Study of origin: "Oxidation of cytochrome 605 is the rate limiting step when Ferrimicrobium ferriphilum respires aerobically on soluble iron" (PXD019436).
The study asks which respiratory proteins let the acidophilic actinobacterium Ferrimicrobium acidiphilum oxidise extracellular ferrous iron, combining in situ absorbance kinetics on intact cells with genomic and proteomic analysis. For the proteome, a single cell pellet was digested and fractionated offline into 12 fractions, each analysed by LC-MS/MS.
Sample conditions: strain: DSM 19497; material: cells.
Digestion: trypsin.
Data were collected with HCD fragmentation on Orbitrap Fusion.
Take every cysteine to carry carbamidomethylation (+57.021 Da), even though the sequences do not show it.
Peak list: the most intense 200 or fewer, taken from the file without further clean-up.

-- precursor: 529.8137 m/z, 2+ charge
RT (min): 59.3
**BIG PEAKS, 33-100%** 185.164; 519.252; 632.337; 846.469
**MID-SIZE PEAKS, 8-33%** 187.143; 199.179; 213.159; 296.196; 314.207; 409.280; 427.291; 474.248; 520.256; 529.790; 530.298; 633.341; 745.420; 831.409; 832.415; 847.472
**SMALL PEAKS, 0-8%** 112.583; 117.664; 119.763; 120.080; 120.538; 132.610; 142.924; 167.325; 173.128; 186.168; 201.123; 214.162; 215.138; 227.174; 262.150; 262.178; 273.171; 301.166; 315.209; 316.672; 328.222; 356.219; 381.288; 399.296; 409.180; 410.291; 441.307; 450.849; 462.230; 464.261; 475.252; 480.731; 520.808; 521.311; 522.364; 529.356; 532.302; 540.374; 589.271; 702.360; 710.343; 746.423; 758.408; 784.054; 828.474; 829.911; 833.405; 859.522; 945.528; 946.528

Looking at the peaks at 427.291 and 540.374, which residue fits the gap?
A difference of 113.083 is observed; it matches leucine or isoleucine (L/I), residue mass 113.084.

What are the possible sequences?
LVTLLGAESR
How sure: 99%

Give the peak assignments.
[(262.150, "y2"), (462.230, "y4"), (519.252, "y5"), (632.337, "y6"), (316.672, "y6²⁺"), (745.420, "y7"), (846.469, "y8"), (945.528, "y9"), (213.159, "b2"), (314.207, "b3"), (427.291, "b4"), (540.374, "b5"), (464.261, "y9-H2O²⁺"), (296.196, "b3-H2O"), (409.280, "b4-H2O"), (522.364, "b5-H2O"), (185.164, "a2"), (399.296, "a4"), (520.808, "precursor-H2O²⁺"), (173.128, "VT-CO internal"), (187.143, "TL-CO internal"), (201.123, "VT internal"), (215.138, "TL internal"), (328.222, "TLL internal"), (186.168, "a2 13C"), (214.162, "b2 13C"), (315.209, "b3 13C"), (520.256, "y5 13C"), (521.311, "precursor-H2O²⁺ 13C"), (633.341, "y6 13C"), (746.423, "y7 13C"), (847.472, "y8 13C"), (946.528, "y9 13C")]
Another precursor seems to contribute: LIEIDPAMR/2 at m/z 529.29, with b2 227.174, b3 356.219, y4 474.248, y5 589.271, y6 702.360